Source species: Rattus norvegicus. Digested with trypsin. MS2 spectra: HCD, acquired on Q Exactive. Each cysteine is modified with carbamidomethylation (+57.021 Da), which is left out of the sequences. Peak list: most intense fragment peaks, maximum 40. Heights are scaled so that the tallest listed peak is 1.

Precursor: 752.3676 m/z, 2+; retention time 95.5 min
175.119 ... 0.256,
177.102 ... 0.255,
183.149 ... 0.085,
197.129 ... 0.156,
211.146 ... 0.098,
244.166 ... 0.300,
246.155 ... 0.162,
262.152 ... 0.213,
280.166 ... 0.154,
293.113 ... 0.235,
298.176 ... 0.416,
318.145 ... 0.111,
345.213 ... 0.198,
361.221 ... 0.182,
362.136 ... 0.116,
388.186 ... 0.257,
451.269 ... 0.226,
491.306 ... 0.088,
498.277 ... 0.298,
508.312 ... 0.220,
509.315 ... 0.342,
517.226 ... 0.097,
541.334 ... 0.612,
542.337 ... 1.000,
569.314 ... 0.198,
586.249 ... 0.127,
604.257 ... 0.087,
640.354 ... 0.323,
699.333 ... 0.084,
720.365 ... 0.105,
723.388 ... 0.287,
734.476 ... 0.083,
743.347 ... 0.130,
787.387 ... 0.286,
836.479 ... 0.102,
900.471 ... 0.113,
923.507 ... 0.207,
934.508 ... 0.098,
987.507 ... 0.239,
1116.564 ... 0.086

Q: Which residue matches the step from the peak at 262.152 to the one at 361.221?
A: The spacing of 99.069 matches valine (V), whose residue mass is 99.068.

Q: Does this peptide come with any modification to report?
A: Yes. To be listed: cyclisation to pyroglutamate on the N-terminus and oxidation on M7.

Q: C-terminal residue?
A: Residue: arginine (R).

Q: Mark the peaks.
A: 175.119 (y1); 262.152 (y2); 361.221 (y3); 498.277 (y4); 569.314 (y5); 640.354 (y6); 787.387 (y7); 900.471 (y8); 987.507 (y9); 388.186 (b3); 517.226 (b4); 604.257 (b5); 723.388 (y7-CH4SO); 836.479 (y8-CH4SO); 923.507 (y9-CH4SO); 586.249 (b5-H2O); 699.333 (b6-H2O); 197.129 (a2); 720.365 (parent-CH4SO++)

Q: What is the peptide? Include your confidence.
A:
1. [Gln->pyro-Glu]-QLYESLM[Oxidation]AAHVSR | confident, 99%